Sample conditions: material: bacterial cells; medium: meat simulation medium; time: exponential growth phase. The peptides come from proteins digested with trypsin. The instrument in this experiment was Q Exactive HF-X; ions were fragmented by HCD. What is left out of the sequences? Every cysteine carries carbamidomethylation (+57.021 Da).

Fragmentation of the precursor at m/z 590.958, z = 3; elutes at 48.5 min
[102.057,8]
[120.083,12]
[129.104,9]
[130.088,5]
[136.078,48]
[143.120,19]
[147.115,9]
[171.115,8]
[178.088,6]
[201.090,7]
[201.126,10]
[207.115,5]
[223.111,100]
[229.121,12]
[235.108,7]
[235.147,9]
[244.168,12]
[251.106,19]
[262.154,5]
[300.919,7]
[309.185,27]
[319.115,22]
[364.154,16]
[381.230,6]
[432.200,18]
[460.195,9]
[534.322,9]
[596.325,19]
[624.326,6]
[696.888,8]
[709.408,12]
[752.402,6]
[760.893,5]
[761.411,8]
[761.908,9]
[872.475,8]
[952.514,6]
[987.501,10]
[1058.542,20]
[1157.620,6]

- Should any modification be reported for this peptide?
  No, there is none to report.

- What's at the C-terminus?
  It is lysine (K).

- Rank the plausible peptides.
  SYEAYVADYISQHPK 99%

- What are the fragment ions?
  102.057 = immonium E, 129.104 = y1-H2O, 130.088 = y1-NH3, 136.078 = immonium Y, 143.120 = int VA-CO, 147.115 = y1, 171.115 = int VA, 201.090 = int EA, 201.126 = int IS, 223.111 = a2, 244.168 = y2, 251.106 = b2, 364.154 = int YEA, 381.230 = y3, 596.325 = y5, 709.408 = y6, 872.475 = y7, 987.501 = y8, 1058.542 = y9, 1157.620 = y10

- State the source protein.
  2-dehydropantoate 2-reductase N-terminal domain-containing protein (RAK27_03895, A0AAW9JQE2, Carnobacterium maltaromaticum), residues 301 to 315.

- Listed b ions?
  b2.